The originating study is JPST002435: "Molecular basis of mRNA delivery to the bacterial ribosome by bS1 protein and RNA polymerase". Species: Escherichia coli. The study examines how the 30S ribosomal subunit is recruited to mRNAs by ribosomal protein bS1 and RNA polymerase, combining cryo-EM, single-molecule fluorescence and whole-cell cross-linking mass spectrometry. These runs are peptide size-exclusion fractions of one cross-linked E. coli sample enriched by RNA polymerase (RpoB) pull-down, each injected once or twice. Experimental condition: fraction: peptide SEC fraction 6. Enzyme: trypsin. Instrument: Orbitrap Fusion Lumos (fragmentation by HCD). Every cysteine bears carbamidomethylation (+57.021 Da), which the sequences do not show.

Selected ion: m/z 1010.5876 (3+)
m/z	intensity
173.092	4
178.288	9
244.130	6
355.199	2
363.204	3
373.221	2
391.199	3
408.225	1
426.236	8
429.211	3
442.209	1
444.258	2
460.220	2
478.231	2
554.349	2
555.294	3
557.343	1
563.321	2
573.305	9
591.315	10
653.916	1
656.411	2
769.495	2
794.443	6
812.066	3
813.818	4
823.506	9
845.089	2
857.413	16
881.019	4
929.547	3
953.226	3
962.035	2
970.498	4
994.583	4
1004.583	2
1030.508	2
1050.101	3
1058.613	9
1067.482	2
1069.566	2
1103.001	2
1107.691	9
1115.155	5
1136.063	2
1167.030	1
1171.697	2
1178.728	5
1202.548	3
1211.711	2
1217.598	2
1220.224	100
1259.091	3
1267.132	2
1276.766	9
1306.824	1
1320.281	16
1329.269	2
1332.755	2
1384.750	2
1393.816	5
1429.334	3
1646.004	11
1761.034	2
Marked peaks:
373.221: y3+
444.258: y4+
557.343: y5+
656.411: y6+
769.495: y7+
1107.691: y10+
554.349: y10++
1178.728: y11+
1306.824: y12+
653.916: y12++
1646.004: y15+
823.506: y15++
1761.034: y16+
881.019: y16++
994.583: y18++
1058.613: y19++
1115.155: y20++
1171.697: y21++
1220.224: y22++
1276.766: y23++
1320.281: y24++
1393.816: y25++
929.547: y25+++
1429.334: y26++
953.226: y26+++
173.092: b2+
244.130: b3+
391.199: b4+
478.231: b5+
591.315: b6+
1384.750: b13+
962.035: b18++
1329.269: b25++
1050.101: y19-NH3++
1211.711: y22-NH3++
460.220: b5-H2O+
573.305: b6-H2O+
363.204: a4+
563.321: a6+
1004.583: p-H2O+++
Sequence: TAAFSLPLLQNLDPELKAPQILVLAPTR
Probability: 99%
Modifications: none
Formula: C140H233N35O39
Calculated monoisotopic mass: 3028.7325 Da
Mass error: +2.8 ppm
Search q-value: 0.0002
Protein match: ATP-dependent RNA helicase DeaD (deaD, Q8XA87)
Observed mass: 3028.741 Da